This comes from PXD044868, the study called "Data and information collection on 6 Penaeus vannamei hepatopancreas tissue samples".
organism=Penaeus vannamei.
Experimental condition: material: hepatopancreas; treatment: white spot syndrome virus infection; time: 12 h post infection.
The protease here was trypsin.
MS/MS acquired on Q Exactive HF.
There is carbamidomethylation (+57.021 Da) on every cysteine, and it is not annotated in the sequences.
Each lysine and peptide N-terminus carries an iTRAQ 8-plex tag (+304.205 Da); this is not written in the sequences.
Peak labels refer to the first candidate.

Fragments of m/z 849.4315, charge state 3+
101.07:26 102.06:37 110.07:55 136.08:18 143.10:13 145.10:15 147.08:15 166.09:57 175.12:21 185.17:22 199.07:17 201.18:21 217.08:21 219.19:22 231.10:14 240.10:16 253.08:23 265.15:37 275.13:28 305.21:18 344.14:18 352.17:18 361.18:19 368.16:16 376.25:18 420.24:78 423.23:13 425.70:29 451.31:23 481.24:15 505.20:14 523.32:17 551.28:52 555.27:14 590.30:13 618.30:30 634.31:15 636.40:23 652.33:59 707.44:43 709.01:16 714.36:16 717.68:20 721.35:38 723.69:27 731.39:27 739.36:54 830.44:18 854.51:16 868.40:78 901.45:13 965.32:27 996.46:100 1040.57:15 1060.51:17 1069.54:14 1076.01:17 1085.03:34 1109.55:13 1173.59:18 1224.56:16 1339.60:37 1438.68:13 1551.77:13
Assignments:
m/z 996.46: b(6)
m/z 420.24: b(1)
m/z 868.40: b(5)
m/z 652.33: b(3)
m/z 166.09: y(1)
m/z 110.07: Imm-H
m/z 739.36: b(4)
m/z 551.28: b(2)
m/z 721.35: b(4)-18
m/z 1339.60: b(9)
m/z 102.06: Imm-E
m/z 265.15: y(2)
m/z 1085.03: b(16)^2
m/z 275.13: int. HH
m/z 101.07: Imm-Q
m/z 217.08: int. SE
m/z 344.14: int. LDD
m/z 199.07: int. SE-18
m/z 1076.01: b(16)-18^2
m/z 1224.56: b(8)
m/z 368.16: int. HTE
m/z 481.24: int. HTEI
m/z 634.31: b(3)-18
m/z 231.10: int. TE
m/z 1438.68: b(10)
m/z 901.45: b(13)^2
m/z 1109.55: b(7)
Peptide call: DMTSEQLDDVLLHHTEIVF 0.99
Modifications: only the fixed ones
Calculated monoisotopic mass: 2545.2677 Da
Mass error: +1.9 ppm
Share of listed intensity explained: 57%
Bonds covered: 14 of 18
Neutral mass: 2545.273 Da
Stretches of unproven order: L11-H13, H14-E16